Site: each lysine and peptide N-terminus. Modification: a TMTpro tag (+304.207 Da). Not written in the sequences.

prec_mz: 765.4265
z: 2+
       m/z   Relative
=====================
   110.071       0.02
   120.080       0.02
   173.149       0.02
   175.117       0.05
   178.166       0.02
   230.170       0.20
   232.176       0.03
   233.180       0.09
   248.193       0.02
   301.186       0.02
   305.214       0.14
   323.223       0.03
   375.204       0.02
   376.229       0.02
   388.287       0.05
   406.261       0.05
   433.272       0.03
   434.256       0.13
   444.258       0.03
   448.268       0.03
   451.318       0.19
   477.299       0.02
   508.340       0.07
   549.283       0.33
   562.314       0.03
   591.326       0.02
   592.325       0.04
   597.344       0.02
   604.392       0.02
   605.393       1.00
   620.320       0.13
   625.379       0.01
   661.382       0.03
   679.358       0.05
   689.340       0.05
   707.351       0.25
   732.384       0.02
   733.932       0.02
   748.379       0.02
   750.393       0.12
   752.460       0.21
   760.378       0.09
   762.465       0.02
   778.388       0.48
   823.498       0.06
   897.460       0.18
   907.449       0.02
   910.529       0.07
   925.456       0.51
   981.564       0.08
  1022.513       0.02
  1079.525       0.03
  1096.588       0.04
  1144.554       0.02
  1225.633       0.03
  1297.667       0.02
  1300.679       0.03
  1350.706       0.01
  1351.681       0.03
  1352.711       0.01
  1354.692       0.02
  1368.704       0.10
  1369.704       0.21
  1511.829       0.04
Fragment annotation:
| m/z | ion |
|---|---|
| 451.318 | y1 +K |
| 508.340 | y2 +G |
| 605.393 | y3 +P |
| 752.460 | y4 +F |
| 823.498 | y5 +A |
| 910.529 | y6 +S |
| 981.564 | y7 +A |
| 1096.588 | y8 +D |
| 434.256 | b1 +E |
| 549.283 | b2 +D |
| 620.320 | b3 +A |
| 707.351 | b4 +S |
| 778.388 | b5 +A |
| 925.456 | b6 +F |
| 1022.513 | b7 +P |
| 1079.525 | b8 +G |
| 689.340 | b4-H2O |
| 760.378 | b5-H2O |
| 907.449 | b6-H2O |
| 406.261 | a1 |
| 592.325 | a3 |
| 679.358 | a4 |
| 750.393 | a5 |
| 897.460 | a6 |
| 120.080 | imm. F |
| 305.214 | cleaved tag |
Best hit: EDASAFPGK (99%)
Formula: C56[13C]14H110N12[15N]4O21 | Mass error: +0.1 ppm | Matched intensity: 76% | Bond coverage: 8 of 8 | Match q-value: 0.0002 | Species: Mus musculus | Measured neutral mass: 1528.838 Da | Order not fixed by the main ion series: none

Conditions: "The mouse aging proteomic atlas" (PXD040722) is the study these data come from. The sample was taken from Mus musculus. Recorded for this sample: strain: C57BL/6J; genotype: wild type; mixed in run: ages 6, 15, 24 and 30 months. Proteolytic enzyme: trypsin. The measurements were made on Orbitrap Fusion Lumos.